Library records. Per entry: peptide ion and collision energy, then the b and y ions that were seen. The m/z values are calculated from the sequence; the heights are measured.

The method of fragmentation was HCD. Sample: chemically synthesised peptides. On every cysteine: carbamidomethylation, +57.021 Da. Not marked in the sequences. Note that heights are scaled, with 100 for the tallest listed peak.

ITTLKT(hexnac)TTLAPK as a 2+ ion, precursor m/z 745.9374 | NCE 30
(147.113, 4) y(1)+,
(215.139, 13) b(2)+,
(244.166, 100) y(2)+,
(315.203, 12) y(3)+,
(316.187, 9) b(3)+,
(428.287, 4) y(4)+,
(429.271, 4) b(4)+,
(588.348, 16) y(9)++,
(689.395, 5) y(11)++,
(934.509, 16) y(7)+,
(1062.604, 16) y(8)+,
(1175.688, 4) y(9)+

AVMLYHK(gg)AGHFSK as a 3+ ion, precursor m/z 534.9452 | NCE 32
(147.113, 8) y(1)+,
(171.113, 27) b(2)+,
(234.145, 14) y(2)+,
(302.153, 5) b(3)+,
(381.213, 15) y(3)+,
(444.738, 2) y(7)++,
(513.267, 38) y(8)++,
(518.272, 6) y(4)+,
(575.294, 12) y(5)+,
(594.799, 45) y(9)++,
(646.331, 19) y(6)+,
(651.341, 35) y(10)++,
(716.861, 100) y(11)++,
(766.396, 9) y(12)++,
(888.469, 26) y(7)+,
(1025.528, 13) y(8)+,
(1188.591, 6) y(9)+

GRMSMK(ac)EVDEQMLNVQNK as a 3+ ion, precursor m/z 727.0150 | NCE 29
(147.113, 29) y(1)+,
(261.156, 44) y(2)+,
(367.178, 22) b(6)++,
(389.214, 35) y(3)+,
(431.699, 34) b(7)++,
(432.202, 7) b(4)+,
(481.233, 8) b(8)++,
(488.283, 29) y(4)+,
(538.747, 15) b(9)++,
(563.243, 28) b(5)+,
(602.326, 77) y(5)+,
(667.297, 23) b(11)++,
(715.410, 88) y(6)+,
(732.818, 19) b(12)++,
(733.348, 63) b(6)+,
(808.901, 5) y(13)++,
(846.450, 77) y(7)+,
(862.391, 100) b(7)+,
(895.915, 5) b(15)++,
(961.459, 54) b(8)+,
(974.509, 22) y(8)+,
(1076.486, 56) b(9)+,
(1103.551, 20) y(9)+,
(1205.529, 25) b(10)+,
(1218.578, 29) y(10)+,
(1333.588, 22) b(11)+,
(1464.628, 6) b(12)+

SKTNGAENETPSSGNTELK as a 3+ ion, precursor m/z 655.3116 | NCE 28
(147.113, 3) y(1)+,
(216.134, 7) b(2)+,
(260.197, 4) y(2)+,
(317.182, 1) b(3)+,
(401.688, 1) b(8)++,
(431.225, 2) b(4)+,
(466.209, 12) b(9)++,
(466.738, 86) y(9)++,
(490.287, 1) y(4)+,
(516.733, 15) b(10)++,
(559.283, 3) b(6)+,
(604.330, 1) y(5)+,
(661.352, 8) y(6)+,
(688.326, 6) b(7)+,
(748.384, 12) y(7)+,
(802.369, 7) b(8)+,
(835.416, 17) y(8)+,
(931.412, 18) b(9)+,
(932.468, 100) y(9)+,
(1032.459, 22) b(10)+

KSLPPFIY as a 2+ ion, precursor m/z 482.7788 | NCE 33
(182.081, 74) y(1)+,
(262.166, 7) b(5)++,
(295.165, 21) y(2)+,
(329.218, 11) b(3)+,
(426.271, 29) b(4)+,
(523.324, 9) b(5)+,
(539.286, 6) y(4)+,
(636.339, 20) y(5)+,
(670.392, 100) b(6)+,
(783.476, 23) b(7)+

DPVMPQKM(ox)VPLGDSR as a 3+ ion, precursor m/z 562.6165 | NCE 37
(175.119, 6) y(1)+,
(213.087, 19) b(2)+,
(262.151, 74) y(2)+,
(312.155, 40) b(3)+,
(322.672, 9) y(6)++,
(377.178, 2) y(3)+,
(434.199, 17) y(4)+,
(443.196, 7) b(4)+,
(472.222, 1) b(8)++,
(509.771, 4) y(9)++,
(547.283, 17) y(5)+,
(622.327, 12) y(11)++,
(644.336, 100) y(6)+,
(668.307, 2) b(6)+,
(687.847, 3) y(12)++,
(743.405, 13) y(7)+,
(796.402, 7) b(7)+,
(890.440, 8) y(8)+,
(943.438, 4) b(8)+,
(1018.535, 5) y(9)+

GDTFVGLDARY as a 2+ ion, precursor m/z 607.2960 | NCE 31
(173.056, 4) b(2)+,
(182.081, 2) y(1)+,
(274.103, 36) b(3)+,
(338.182, 3) y(2)+,
(397.214, 2) y(7)++,
(409.219, 52) y(3)+,
(421.172, 13) b(4)+,
(520.240, 5) b(5)+,
(524.246, 16) y(4)+,
(637.330, 8) y(5)+,
(694.352, 100) y(6)+,
(793.420, 45) y(7)+,
(940.489, 9) y(8)+,
(1041.536, 1) y(9)+

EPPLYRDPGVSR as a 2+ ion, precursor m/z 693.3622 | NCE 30
(175.119, 3) y(1)+,
(515.294, 79) y(5)+,
(580.315, 3) y(10)++,
(628.841, 100) y(11)++,
(630.321, 1) y(6)+,
(871.431, 40) b(7)+

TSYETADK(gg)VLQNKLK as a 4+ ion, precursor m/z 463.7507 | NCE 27
(147.113, 10) y(1)+,
(189.087, 27) b(2)+,
(260.197, 7) y(2)+,
(352.150, 3) b(3)+,
(362.233, 2) y(8)+++,
(372.242, 11) y(6)++,
(388.292, 3) y(3)+,
(400.575, 3) y(9)+++,
(421.777, 11) y(7)++,
(457.937, 5) y(11)+++,
(481.193, 7) b(4)+,
(500.951, 1) y(12)+++,
(502.335, 16) y(4)+,
(542.846, 19) y(8)++,
(555.305, 18) y(13)+++,
(582.241, 3) b(5)+,
(584.316, 4) y(14)+++,
(600.359, 43) y(9)++,
(630.393, 22) y(5)+,
(635.878, 35) y(10)++,
(686.401, 100) y(11)++,
(743.477, 24) y(6)+,
(750.923, 70) y(12)++,
(832.454, 4) y(13)++,
(842.546, 10) y(7)+,
(1084.684, 1) y(8)+

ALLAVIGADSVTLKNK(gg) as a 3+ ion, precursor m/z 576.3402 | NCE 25
(185.128, 80) b(2)+,
(261.156, 20) y(1)+,
(298.213, 45) b(3)+,
(369.250, 29) b(4)+,
(375.199, 19) y(2)+,
(468.318, 32) b(5)+,
(503.294, 23) y(3)+,
(509.780, 7) y(8)++,
(545.299, 8) y(9)++,
(573.809, 45) y(10)++,
(616.378, 34) y(4)+,
(630.351, 100) y(11)++,
(679.886, 50) y(12)++,
(715.404, 70) y(13)++,
(717.425, 78) y(5)+,
(771.946, 82) y(14)++,
(816.494, 12) y(6)+,
(903.526, 13) y(7)+,
(911.520, 10) b(10)+,
(1018.553, 19) y(8)+,
(1146.611, 28) y(10)+

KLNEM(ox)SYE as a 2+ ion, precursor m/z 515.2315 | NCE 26
(148.060, 87) y(1)+,
(242.186, 5) b(2)+,
(311.124, 27) y(2)+,
(316.657, 10) b(5)++,
(356.229, 7) b(3)+,
(360.173, 9) b(6)++,
(398.156, 5) y(3)+,
(485.272, 7) b(4)+,
(545.191, 4) y(4)+,
(632.307, 23) b(5)+,
(719.339, 100) b(6)+,
(882.403, 69) b(7)+

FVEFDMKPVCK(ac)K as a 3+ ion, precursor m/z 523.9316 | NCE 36
(147.113, 13) y(1)+,
(247.144, 16) b(2)+,
(317.218, 16) y(2)+,
(337.189, 5) y(5)++,
(376.187, 4) b(3)+,
(401.236, 4) y(6)++,
(466.756, 6) y(7)++,
(477.249, 31) y(3)+,
(524.270, 5) y(8)++,
(576.317, 8) y(4)+,
(597.804, 9) y(9)++,
(662.325, 10) y(10)++,
(673.370, 100) y(5)+,
(711.860, 4) y(11)++,
(801.465, 12) y(6)+,
(932.506, 9) y(7)+,
(1047.533, 10) y(8)+,
(1194.601, 4) y(9)+